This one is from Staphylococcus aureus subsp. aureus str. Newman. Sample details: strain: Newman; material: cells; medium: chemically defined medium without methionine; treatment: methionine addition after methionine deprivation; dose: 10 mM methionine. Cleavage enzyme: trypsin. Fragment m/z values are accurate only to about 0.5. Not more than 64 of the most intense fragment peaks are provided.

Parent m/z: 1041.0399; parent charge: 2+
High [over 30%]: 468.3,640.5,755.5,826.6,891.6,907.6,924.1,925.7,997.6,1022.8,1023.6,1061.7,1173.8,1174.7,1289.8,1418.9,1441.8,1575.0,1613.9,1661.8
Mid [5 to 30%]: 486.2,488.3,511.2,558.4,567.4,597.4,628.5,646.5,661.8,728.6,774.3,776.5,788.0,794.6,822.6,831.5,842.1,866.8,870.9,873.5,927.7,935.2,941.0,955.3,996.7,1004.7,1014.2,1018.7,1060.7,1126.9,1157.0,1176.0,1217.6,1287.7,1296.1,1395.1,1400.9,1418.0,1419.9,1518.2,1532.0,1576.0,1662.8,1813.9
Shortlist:
1) SFNASGVEDIGLK[Label:13C(6)15N(2)]DGDSLLK[Label:13C(6)15N(2)] (confidence 0.99)
Modifications: a heavy SILAC label on K13 and a heavy SILAC label on K20
Error: -0.3 ppm
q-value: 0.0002
Neutral mass: 2080.065 Da
Stretches of unproven order: N3-A4, G6-V7, G15-D16, S17-L18, L19-K20
Fragment matches:
468.3	y4
640.5	y6
646.5	b7-NH3
755.5	y7
774.3	b8-H2O
788.0	y15(2+)
831.5	y16(2+)
873.5	y8-H2O
891.6	y8
907.6	b9
924.1	y18(2+)
997.6	y19(2+)
1004.7	y9
1061.7	y10
1174.7	y11
1289.8	y12
1400.9	y13-H2O
1418.9	y13
1419.9	y13 iso1
1441.8	b14
1575.0	y15
1576.0	y15 iso1
1613.9	b16
1813.9	b18